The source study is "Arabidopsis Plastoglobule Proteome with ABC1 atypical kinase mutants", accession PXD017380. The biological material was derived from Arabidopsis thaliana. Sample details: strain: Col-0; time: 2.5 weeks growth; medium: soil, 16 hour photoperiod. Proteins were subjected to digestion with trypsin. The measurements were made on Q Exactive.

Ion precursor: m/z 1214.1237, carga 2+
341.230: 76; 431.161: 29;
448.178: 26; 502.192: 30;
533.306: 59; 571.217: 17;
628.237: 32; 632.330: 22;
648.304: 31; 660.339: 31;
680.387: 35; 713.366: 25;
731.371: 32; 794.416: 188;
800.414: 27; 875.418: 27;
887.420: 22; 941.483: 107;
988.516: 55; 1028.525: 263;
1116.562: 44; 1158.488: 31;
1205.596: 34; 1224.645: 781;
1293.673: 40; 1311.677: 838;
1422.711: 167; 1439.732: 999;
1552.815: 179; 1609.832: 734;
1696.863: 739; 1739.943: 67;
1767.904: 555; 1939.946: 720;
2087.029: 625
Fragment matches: 533.306 (y5), 794.416 (y8), 941.483 (y9), 1028.525 (y10), 1224.645 (y12), 1311.677 (y13), 1439.732 (y14), 1552.815 (y15), 1609.832 (y16), 1696.863 (y17), 1767.904 (y18), 1939.946 (y20), 2087.029 (y21), 660.339 (b6), 731.371 (b7), 875.418 (b9), 988.516 (b10), 1116.562 (b11), 1293.673 (y13-18), 1422.711 (y14-17), 713.366 (b7-18), 1205.596 (precursor-17^2+)
ID: VLQFGDASGIQSPVSFGGFGSLTR, probability 99%
Modified residues: none; Chemical formula: C109H167N29O34; Calculated monoisotopic mass: 2426.2230 Da; Intensity explained: 94%; Bonds covered: 13 of 23; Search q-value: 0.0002; Observed mass: 2426.233 Da; Stretches of unproven order: V1-Q3, G5-D6, P13-V14, G17-F19, G20-R24